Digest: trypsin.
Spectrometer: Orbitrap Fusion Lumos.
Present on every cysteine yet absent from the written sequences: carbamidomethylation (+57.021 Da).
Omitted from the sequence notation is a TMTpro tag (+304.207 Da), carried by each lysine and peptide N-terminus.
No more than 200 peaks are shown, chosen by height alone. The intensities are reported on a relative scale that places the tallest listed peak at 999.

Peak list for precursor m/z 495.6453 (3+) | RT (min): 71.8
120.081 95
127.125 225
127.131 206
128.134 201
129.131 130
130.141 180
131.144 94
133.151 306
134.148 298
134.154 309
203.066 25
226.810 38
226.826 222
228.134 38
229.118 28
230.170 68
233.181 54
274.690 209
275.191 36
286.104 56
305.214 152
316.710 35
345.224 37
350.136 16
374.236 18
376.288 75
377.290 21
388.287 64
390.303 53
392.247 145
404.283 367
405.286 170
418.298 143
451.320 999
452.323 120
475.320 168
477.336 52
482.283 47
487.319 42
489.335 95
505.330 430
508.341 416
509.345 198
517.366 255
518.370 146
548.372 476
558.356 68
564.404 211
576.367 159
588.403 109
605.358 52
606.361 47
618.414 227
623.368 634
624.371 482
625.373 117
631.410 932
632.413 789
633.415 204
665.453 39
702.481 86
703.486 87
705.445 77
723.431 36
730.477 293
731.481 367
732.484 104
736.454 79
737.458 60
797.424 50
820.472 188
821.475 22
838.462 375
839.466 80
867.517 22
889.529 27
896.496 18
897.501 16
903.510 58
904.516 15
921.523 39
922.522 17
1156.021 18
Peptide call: SLLSDTLK [99%]
PTMs: only the fixed ones; Formula: C54[13C]14H119N11[15N]4O20; Monoisotopic mass: 1483.9107 Da; Precursor mass error: +2.3 ppm; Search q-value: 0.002
Fragment assignments: reporter at 127.125 | reporter at 127.131 | reporter at 128.134 | reporter at 129.131 | reporter at 130.141 | reporter at 131.144 | reporter at 133.151 | reporter at 134.148 | reporter at 134.154 | cleaved tag at 305.214 | b_1 at 392.247 | y_1 at 451.320 | y_1 iso1 at 452.323 | a_2 at 477.336 | y_6-NH3++ at 482.283 | b_2-H2O at 487.319 | b_2 at 505.330 | y_2 at 564.404 | b_3 at 618.414 | y_3 at 665.453 | b_4 at 705.445 | b_5 at 820.472 | b_5 iso1 at 821.475 | y_5 at 867.517 | b_6-H2O at 903.510 | b_6-H2O iso1 at 904.516 | b_6 at 921.523 | b_6 iso1 at 922.522
Probable co-eluting peptide: IGIVSDIHIGR (3+, m/z 495.30): y_3 at 345.224 | b_2 at 475.320 | b_3 at 588.403 | y_7 at 797.424 | b_6 at 889.529 | y_8 at 896.496